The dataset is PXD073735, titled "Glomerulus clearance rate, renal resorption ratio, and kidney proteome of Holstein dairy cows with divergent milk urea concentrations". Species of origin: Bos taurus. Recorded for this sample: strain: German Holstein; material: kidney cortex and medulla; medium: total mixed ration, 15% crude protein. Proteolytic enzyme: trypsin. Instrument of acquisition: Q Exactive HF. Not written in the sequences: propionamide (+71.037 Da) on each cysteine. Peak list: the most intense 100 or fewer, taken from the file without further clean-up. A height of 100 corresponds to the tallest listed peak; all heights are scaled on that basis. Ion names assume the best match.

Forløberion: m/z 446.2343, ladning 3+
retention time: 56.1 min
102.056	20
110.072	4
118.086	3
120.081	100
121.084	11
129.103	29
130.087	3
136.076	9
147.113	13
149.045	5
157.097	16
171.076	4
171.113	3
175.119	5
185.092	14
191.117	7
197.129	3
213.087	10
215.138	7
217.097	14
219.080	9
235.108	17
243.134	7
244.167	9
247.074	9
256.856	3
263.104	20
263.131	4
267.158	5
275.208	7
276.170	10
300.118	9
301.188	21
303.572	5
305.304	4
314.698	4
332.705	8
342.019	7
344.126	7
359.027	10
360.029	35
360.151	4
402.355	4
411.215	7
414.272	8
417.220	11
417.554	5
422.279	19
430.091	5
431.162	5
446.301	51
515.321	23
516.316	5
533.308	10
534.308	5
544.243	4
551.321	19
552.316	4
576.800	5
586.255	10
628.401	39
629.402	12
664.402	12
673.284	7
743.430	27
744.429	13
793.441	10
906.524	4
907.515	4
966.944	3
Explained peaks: y1 (147.113) | y2 (275.208) | y3 (422.279) | y4 (551.321) | y5 (664.402) | y5^2+ (332.705) | y6 (793.441) | y7 (906.524) | y9^2+ (576.800) | y10^3+ (417.220) | b2 (185.092) | b3 (300.118) | b4 (431.162) | b5 (544.243) | b6 (673.284) | y1-H2O (129.103) | y1-NH3 (130.087) | y4-H2O (533.308) | y4-H2O^2+ (267.158) | a2 (157.097) | internal-PDM (344.126) | internal-PDMLE (586.255) | imm E (102.056) | imm F (120.081) | imm F isotope (121.084) | y10^3+ isotope (417.554) | y4-H2O isotope (534.308)
Assignment: SPDMLEIEFKK
Estimated probability: 99%
Modifications: none
Explained intensity: 45%
Bonds covered: 10 of 10
From protein: Argininosuccinate synthase (ASS1, P14568)
Location: 219-229
Taxon: Bos taurus
Measured neutral mass: 1335.681 Da